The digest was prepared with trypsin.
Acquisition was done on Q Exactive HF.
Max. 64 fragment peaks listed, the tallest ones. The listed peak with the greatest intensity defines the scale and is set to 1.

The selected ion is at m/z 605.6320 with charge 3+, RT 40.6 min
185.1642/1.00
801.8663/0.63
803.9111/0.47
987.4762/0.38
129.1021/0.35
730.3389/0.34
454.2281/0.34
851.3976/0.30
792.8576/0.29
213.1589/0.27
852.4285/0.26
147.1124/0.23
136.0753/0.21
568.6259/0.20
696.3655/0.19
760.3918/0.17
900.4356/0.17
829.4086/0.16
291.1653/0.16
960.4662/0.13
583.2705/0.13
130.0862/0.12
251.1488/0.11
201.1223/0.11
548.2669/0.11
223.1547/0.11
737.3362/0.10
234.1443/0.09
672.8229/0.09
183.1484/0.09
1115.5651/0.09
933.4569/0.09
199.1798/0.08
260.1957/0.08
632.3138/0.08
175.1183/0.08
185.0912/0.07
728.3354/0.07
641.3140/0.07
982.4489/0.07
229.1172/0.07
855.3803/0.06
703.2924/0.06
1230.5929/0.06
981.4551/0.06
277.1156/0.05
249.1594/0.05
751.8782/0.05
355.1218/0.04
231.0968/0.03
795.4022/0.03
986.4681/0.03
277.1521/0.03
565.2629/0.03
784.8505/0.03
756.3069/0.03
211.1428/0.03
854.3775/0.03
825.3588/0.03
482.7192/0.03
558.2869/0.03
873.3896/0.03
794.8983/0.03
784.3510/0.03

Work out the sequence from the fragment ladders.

Given a precursor m/z of 605.6320 and a charge of 3+, the neutral mass equals 1813.874 Da.

The y series goes from the C-terminus, and its starting value is water plus a proton (19.018):
y1 147.1124: +128.0946 = K
y2 234.1443: +87.0319 = S
y3 291.1653: +57.0210 = G
y4 454.2281: +163.0628 = Y
y5 583.2705: +129.0424 = E
y6 730.3389: +147.0684 = F
y7 829.4086: +99.0697 = V
y8 900.4356: +71.0270 = A
y9 987.4762: +87.0406 = S
y10 1115.5651: +128.0889 = K
y11 1230.5929: +115.0278 = D
MH+ - last y ion: 584.29 = an open gap

Stepping through the b ions from the N-terminus, beginning from a proton (1.007):
b2 213.1589: +212.1516 = perhaps L/I + V (order unknown)
b? 986.4681: +773.3092 = an open gap

From b 213.1589, y 1230.5929 and the neutral mass: 372.14 = an open gap

That gives {212.1516}{372.14}DKSAVFEYGSK; these steps do not settle the rest.

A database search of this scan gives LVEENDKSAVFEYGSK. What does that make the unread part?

The gap of 212.1516 is LV, calculated 212.152.
The gap of 372.14 is EEN, calculated 372.128.
Calculated mass 1813.873 Da; observed 1813.874 Da.

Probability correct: 0.99
Labelled peaks: y(1)-H2O at 129.1021, y(1)-NH3 at 130.0862, immonium Y at 136.0753, y(1) at 147.1124, a(2) at 185.1642, internal VE-CO at 201.1223, b(2) at 213.1589, internal VE at 229.1172, y(2) at 234.1443, internal FE at 277.1156, y(3) at 291.1653, y(4) at 454.2281, y(10)++ at 558.2869, y(5)-H2O at 565.2629, y(5) at 583.2705, y(12)++ at 672.8229, y(13)-H2O++ at 728.3354, y(6) at 730.3389, y(13)++ at 737.3362, y(14)-H2O++ at 792.8576, y(14)++ at 801.8663, y(7) at 829.4086, y(15)++ at 851.3976, y(8) at 900.4356, b(9) at 986.4681, y(9) at 987.4762, y(10) at 1115.5651, y(11) at 1230.5929